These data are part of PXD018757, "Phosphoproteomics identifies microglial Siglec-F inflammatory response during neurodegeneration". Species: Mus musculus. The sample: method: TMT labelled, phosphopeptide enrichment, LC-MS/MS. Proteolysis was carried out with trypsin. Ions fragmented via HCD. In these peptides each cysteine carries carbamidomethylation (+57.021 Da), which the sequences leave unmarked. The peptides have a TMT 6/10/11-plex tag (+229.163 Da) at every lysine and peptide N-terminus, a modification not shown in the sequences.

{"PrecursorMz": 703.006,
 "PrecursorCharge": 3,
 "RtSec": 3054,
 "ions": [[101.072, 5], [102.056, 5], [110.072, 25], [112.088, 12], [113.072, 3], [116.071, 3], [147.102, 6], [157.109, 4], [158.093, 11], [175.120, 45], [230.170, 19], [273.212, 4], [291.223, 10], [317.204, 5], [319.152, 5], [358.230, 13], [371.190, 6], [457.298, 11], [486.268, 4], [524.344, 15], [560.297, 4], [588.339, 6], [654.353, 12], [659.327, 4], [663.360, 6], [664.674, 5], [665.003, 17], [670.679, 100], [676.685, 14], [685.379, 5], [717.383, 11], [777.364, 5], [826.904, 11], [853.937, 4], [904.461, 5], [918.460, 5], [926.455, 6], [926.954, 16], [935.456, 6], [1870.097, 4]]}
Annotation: [(175.120, "y1"), (358.230, "b1"), (457.298, "b2"), (588.339, "b3"), (717.383, "b4"), (157.109, "y1-H2O"), (158.093, "y1-NH3"), (486.268, "y4-H3PO4"), (101.072, "imm. Q"), (102.056, "imm. E"), (110.072, "imm. H"), (112.088, "imm. R-NH3"), (230.170, "tag ion")]
Best match: QVMEQQHRQES(+79.97)LER - 0.90
Mods: phosphorylation on S11 | Chemical formula: C80[13C]4H141N27[15N]O31PS | Matched intensity: 37% | Cleavages seen: 5 of 13 | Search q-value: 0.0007 | Protein match: Ena/VASP-like protein (Evl, P70429) | Position in protein: 140-153 | Organism: Mus musculus